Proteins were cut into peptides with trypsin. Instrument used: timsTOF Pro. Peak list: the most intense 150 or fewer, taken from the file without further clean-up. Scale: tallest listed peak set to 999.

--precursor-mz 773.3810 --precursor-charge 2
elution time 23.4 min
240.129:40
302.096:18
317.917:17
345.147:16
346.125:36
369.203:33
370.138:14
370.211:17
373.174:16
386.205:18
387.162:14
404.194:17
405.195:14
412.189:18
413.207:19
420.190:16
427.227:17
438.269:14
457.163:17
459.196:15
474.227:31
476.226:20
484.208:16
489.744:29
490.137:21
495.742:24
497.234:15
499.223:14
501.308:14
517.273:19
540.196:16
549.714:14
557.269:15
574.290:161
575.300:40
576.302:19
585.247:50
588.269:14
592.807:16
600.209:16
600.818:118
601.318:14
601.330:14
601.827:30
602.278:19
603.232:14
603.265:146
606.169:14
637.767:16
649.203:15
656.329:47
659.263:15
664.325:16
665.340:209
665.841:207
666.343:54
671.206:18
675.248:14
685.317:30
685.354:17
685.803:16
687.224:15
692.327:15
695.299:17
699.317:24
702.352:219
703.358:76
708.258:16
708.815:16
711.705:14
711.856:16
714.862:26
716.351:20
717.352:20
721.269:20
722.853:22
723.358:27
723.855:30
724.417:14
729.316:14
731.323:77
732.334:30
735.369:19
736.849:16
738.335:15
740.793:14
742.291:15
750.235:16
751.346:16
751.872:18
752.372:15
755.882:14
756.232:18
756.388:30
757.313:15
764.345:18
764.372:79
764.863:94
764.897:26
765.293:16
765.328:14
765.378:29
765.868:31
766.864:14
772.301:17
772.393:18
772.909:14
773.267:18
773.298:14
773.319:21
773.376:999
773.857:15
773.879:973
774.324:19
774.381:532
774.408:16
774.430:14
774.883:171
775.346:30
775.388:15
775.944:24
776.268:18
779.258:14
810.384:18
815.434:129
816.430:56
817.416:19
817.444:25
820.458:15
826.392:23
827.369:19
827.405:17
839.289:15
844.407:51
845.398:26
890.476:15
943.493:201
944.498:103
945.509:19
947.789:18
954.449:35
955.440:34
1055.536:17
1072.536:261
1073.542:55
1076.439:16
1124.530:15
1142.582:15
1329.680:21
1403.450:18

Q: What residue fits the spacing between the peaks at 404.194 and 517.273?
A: The distance between the peaks is 113.079, which fits the residue mass of leucine or isoleucine (L/I), 113.084.

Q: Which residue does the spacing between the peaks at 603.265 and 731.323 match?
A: The residue mass of glutamine (Q) is 128.059, which matches the gap of 128.058.

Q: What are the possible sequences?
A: TN[Deamidated]EKEQLQGLNDR (99%)

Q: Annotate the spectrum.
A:
mz,ion
773.376,parent++
773.879,parent++ isotope
774.381,parent++ 2nd isotope
1072.536,y9
702.352,y6
665.340,y11++
665.841,y11++ isotope
943.493,y8
774.883,parent++ 3rd isotope
574.290,y5
603.265,b5
815.434,y7
600.818,y10++
944.498,y8 isotope
764.863,parent-NH3++
764.372,parent-H2O++
731.323,b6
703.358,y6 isotope
1073.542,y9 isotope
666.343,y11++ 2nd isotope
844.407,b7
585.247,b5-H2O
656.329,y11-H2O++
346.125,b3
954.449,b8-H2O
955.440,b8-NH3
474.227,b4
685.317,y6-NH3
723.855,y12++ 2nd isotope
723.358,y12++ isotope
826.392,b7-H2O
722.853,y12++
1329.680,y11
827.369,b7-NH3
517.273,y4
945.509,y8 2nd isotope
386.205,internal KEQ
370.211,internal QLQ
404.194,y3
427.227,internal QLQG
373.174,internal N[Deamidated]EK
1142.582,b10
557.269,y5-NH3
601.318,y10++ isotope
387.162,y3-NH3

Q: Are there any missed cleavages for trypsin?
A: The chain stayed uncut after K4, which makes 1.

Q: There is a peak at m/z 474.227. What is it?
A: The ion b4 accounts for m/z 474.227: the first 4 residues (TNEK), charge 1+.

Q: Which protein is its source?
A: Alpha-internexin (INA, Q16352), residues 92 to 104.